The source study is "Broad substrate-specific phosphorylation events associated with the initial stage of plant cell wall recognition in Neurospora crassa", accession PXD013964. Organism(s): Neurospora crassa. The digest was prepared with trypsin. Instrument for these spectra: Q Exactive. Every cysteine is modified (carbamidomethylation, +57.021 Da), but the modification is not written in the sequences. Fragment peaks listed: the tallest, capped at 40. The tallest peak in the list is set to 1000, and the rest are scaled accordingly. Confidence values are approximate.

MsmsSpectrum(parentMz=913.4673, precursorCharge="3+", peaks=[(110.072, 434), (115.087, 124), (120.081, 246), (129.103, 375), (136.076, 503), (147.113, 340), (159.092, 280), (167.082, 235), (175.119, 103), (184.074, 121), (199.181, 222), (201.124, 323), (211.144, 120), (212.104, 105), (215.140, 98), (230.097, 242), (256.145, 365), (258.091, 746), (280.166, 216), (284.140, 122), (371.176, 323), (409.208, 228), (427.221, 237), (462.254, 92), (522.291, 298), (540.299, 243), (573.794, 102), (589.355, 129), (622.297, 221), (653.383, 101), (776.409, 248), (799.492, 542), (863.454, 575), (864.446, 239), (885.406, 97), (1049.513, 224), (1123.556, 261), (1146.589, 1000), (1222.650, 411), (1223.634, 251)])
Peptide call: ISSTIVAQHADVPCIPWSGTGVSEVK, 0.90
Modified residues: only the fixed ones | Elemental formula: C120H192N32O39S | Precursor error: +2.0 ppm | Backbone bonds with an ion: 9 of 25 | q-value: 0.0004 | Protein's organism: Neurospora crassa | Precursor neutral mass: 2737.380 Da | Stretches of unproven order: I1-S2, S3-D11, P13-I15, G19-V22, S23-V25
Fragment annotation: 147.113 = y1 | 462.254 = y4 | 776.409 = y8 | 863.454 = y9 | 1049.513 = y10 | 1146.589 = y11 | 573.794 = y11²⁺ | 201.124 = b2 | 1123.556 = b11 | 1222.650 = b12 | 129.103 = y1-H2O | 371.176 = PCI internal | 110.072 = imm. H | 159.092 = imm. W